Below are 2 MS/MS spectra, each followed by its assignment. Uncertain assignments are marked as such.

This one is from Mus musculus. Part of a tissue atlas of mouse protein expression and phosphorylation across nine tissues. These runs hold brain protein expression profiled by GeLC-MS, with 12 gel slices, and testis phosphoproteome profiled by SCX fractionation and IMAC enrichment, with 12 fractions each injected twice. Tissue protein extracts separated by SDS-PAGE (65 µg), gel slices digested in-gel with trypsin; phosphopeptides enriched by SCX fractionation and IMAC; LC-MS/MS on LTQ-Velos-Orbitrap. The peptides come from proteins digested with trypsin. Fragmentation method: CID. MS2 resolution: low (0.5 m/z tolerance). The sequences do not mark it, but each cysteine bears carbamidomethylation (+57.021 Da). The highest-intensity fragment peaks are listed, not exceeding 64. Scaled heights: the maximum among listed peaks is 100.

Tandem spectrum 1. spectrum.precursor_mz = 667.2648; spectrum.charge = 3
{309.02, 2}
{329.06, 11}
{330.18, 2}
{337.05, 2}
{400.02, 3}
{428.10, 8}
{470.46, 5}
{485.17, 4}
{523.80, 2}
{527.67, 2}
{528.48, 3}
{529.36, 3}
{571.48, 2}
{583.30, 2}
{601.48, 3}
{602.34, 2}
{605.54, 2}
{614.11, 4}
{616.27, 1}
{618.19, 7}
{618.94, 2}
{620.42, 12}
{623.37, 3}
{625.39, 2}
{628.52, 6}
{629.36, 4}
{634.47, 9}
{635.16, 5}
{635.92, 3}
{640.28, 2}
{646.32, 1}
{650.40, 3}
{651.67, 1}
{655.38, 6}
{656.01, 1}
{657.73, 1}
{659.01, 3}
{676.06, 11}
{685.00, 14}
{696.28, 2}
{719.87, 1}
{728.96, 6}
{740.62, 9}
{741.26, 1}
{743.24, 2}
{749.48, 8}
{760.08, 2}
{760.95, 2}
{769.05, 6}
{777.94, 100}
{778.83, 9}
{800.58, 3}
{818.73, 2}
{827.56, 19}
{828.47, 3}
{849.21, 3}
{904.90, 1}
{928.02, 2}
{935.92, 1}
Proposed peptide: EGCVGEEGQDSRS(ph)PEQR 0.75; or EGCVGEEGQDS(ph)RSPEQR 0.25
Protein: Ciliary microtubule inner protein 4 (Cimip4, Q9D9J2)
Measured neutral mass: 1998.773 Da
Annotation for the leading candidate: 777.94 y13++, 827.56 y14++, 685.00 y11++, 620.42 y10++, 329.06 b3-H2O, 676.06 y11-H2O++, 740.62 y12-H2O++ or y12-NH3++, 428.10 b4-H2O, 749.48 y12++, 728.96 y13-H3PO4++, 485.17 b5-H2O, 849.21 b15++, 800.58 b15-H3PO4++, 571.48 y10-H3PO4++, 743.24 b7-H2O

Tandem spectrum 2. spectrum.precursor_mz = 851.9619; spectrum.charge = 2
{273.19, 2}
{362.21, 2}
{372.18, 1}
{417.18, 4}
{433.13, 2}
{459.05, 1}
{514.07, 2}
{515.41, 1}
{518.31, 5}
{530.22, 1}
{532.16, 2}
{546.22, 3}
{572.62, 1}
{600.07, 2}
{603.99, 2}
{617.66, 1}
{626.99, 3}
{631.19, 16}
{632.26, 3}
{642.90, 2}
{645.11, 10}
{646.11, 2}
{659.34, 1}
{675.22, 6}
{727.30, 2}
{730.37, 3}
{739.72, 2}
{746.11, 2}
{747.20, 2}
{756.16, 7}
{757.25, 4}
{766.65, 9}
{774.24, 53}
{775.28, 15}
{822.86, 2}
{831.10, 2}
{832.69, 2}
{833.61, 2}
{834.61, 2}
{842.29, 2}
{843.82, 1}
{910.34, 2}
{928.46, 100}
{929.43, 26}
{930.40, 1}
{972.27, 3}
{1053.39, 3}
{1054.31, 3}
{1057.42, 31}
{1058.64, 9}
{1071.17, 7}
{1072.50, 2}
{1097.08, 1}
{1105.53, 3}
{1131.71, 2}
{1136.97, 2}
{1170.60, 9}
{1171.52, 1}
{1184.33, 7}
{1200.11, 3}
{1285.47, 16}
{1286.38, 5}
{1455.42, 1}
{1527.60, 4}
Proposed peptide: AVFVDLEPTVIDEVR isolated at M+1 0.90; or TVANM(ox)IKGKTPEEIR 0.05
Modified residues: none
Matched intensity: 78%
Measured neutral mass: 1701.909 Da (M+1 peak)
Annotation for the leading candidate: 928.46 y8, 774.24 b7, 1057.42 y9, 929.43 y8 iso1, 1285.47 y11, 631.19 y5, 775.28 b7 iso1, 645.11 b6, 1170.60 y10, 766.65 y13++, 756.16 b7-H2O, 1184.33 b11, 1286.38 y11 iso1, 518.31 y4, 1527.60 b14, 417.18 b4, 757.25 b7-H2O iso1, 632.26 y5 iso1, 1053.39 b10-H2O, 730.37 y6, 972.27 b9, 514.07 b5-H2O, 646.11 b6 iso1, 1171.52 y10 iso1